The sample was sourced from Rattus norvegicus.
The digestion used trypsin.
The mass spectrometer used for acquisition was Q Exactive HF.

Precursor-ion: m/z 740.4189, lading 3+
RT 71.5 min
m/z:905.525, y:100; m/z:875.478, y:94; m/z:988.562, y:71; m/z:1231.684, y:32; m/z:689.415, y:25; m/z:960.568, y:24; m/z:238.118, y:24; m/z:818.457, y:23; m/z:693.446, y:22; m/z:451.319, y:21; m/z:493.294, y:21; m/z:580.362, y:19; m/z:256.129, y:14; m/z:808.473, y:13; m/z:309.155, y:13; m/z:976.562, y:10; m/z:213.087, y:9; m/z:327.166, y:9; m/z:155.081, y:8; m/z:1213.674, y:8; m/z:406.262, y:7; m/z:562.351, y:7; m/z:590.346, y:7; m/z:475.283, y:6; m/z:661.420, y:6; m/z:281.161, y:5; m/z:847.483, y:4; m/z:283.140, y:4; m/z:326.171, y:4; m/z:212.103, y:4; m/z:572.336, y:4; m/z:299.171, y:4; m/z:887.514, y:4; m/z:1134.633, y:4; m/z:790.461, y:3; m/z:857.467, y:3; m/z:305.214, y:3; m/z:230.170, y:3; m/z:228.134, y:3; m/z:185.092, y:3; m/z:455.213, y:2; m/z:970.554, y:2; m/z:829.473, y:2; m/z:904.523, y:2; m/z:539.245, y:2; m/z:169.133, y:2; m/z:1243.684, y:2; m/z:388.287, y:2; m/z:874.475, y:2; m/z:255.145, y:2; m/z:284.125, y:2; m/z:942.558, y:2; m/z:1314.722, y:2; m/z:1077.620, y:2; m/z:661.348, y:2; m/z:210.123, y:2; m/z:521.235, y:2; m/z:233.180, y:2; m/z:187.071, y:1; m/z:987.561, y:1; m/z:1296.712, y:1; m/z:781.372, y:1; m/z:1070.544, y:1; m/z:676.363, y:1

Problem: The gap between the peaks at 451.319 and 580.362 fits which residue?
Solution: A gap of 129.043 fits glutamate (E), residue mass 129.043.

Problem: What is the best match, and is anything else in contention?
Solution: [TMTpro]-TSPVEGLPGTAPDLEK[TMTpro]
Certainty: almost certain, 99%
Runners-up: -

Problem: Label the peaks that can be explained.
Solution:
- 155.081: internal PG
- 185.092: internal SP
- 187.071: internal EG
- 213.087: internal PD
- 238.118: internal PGT-H2O
- 256.129: internal PGT
- 284.125: internal APD
- 305.214: cleaved tag
- 326.171: internal PVE
- 327.166: internal PGTA
- 406.262: b1
- 451.319: y1
- 455.213: internal PDLE
- 475.283: b2-H2O
- 493.294: b2
- 539.245: internal PGTAPD
- 562.351: a3
- 572.336: b3-H2O
- 580.362: y2
- 590.346: b3
- 661.420: a4
- 689.415: b4
- 693.446: y3
- 790.461: y4-H2O
- 808.473: y4
- 818.457: b5
- 847.483: a6
- 857.467: b6-H2O
- 875.478: b6
- 887.514: y5-H2O
- 905.525: y5
- 960.568: a7
- 970.554: b7-H2O
- 976.562: y6
- 988.562: b7
- 1077.620: y7
- 1134.633: y8
- 1213.674: y9-H2O
- 1231.684: y9
- 1243.684: b10
- 1296.712: b11-H2O
- 1314.722: b11

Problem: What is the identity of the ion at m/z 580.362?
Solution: m/z 580.362 is labelled y2, which refers to the last 2 residues (EK), charge 1+.

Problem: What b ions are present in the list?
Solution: b1, b2, b3, b4, b5, b6, b7, b10 and b11.